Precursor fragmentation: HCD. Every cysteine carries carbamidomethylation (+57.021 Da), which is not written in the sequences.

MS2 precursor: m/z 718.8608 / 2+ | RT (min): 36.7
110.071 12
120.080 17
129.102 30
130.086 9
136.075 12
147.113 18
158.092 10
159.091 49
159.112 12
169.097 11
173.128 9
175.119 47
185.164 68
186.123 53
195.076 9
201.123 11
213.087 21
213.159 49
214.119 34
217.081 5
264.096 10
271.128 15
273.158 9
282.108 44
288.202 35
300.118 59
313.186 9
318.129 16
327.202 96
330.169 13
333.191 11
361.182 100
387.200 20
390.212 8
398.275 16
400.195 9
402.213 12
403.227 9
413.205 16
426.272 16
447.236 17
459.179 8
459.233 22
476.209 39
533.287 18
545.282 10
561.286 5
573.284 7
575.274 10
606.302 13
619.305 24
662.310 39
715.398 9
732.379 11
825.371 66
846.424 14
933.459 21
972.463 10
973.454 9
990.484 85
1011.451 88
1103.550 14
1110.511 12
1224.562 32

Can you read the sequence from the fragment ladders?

The 2+ precursor ion, m/z 718.8608, has neutral mass 1435.707 Da.

y series (read from the C-terminus; start 19.018, water plus a proton):
y1 175.119: +156.101 = R
y ion 361.182: +186.063 = maybe W, or A + D, or E + G; order not shown
y ion 476.209: +115.027 = perhaps D
y ion 575.274: +99.065 = V
y ion 662.310: +87.036 = S
y ion 825.371: +163.061 = Y
y ion 1011.451: +186.080 = W
y ion 1110.511: +99.060 = V
y ion 1224.562: +114.051 = N
End of the y ladder to MH+: 212.15 = maybe L/I + V; order not shown

b series read N-terminus first; origin at a proton (1.007):
b2 213.159: +212.152 = maybe L/I + V; order not shown
b3 327.202: +114.043 = N
b4 426.272: +99.070 = V

The steps fix {212.152}NVWYSV{115.027}{186.063}R, where a mass stands for residues that they leave open.

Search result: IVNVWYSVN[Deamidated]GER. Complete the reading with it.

Gap 212.152 -> IV (212.152)
Gap 115.027 -> N[Deamidated] (115.027)
Gap 186.063 -> GE (186.064)
Peptide mass: 1435.710 Da (calculated).

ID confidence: 99%
Peak annotations:
* 175.12 = y1+
* 361.18 = y3+
* 476.21 = y4+
* 575.27 = y5+
* 662.31 = y6+
* 825.37 = y7+
* 1011.45 = y8+
* 1110.51 = y9+
* 1224.56 = y10+
* 213.16 = b2+
* 327.20 = b3+
* 426.27 = b4+
* 158.09 = y1-NH3+
* 459.18 = y4-NH3+
* 185.16 = a2+
* 398.28 = a4+
* 186.12 = internal VN-CO
* 214.12 = internal VN
* 313.19 = internal VNV
* 400.20 = internal NVW
* 136.08 = immonium Y
* 159.09 = immonium W